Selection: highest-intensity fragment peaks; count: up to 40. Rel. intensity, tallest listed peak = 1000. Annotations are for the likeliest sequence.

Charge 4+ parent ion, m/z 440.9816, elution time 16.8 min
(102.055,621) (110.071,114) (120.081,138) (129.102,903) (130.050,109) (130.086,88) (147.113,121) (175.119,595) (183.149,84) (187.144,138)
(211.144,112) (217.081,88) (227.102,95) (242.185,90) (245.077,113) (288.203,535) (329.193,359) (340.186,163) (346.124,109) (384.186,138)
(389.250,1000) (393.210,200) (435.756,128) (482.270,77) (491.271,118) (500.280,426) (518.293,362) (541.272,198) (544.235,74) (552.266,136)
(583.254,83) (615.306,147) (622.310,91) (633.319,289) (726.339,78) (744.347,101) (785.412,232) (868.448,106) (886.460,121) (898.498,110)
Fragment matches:
389.25: y3
102.06: imm(E)
175.12: y1
288.20: y2
500.28: b9^2
518.29: y4
633.32: y5
785.41: b7
393.21: b7^2
340.19: b3-NH3
615.31: y5-H2O
491.27: b9-H2O^2
245.08: internal ED
898.50: b8
346.12: internal TED
744.35: y6-H2O
622.31: b11^2
242.19: b2
217.08: internal ED-CO
Assignment: IKDKQGDITEDETIR
Reliability: very strong
Other possibilities: nothing close
Modifications: none; Elemental formula: C73H125N21O29; Theoretical neutral mass: 1759.8952 Da; Precursor mass error: +1.2 ppm; Explained intensity: 61%; Protein: Vacuolar protein-sorting-associated protein 36 (VPS36, Q86VN1); Neutral mass: 1759.897 Da; Order taken from the database: I1-K2, D3-D7

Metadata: organism=Homo sapiens. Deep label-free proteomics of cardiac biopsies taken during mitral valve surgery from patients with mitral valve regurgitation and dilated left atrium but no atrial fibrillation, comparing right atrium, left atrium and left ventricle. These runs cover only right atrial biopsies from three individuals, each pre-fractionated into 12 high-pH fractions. Experimental condition: material: right atrium biopsy; clinical group: mitral valve regurgitation; fraction: 6. Enzyme: trypsin. MS instrument: Q Exactive | fragmentation: HCD.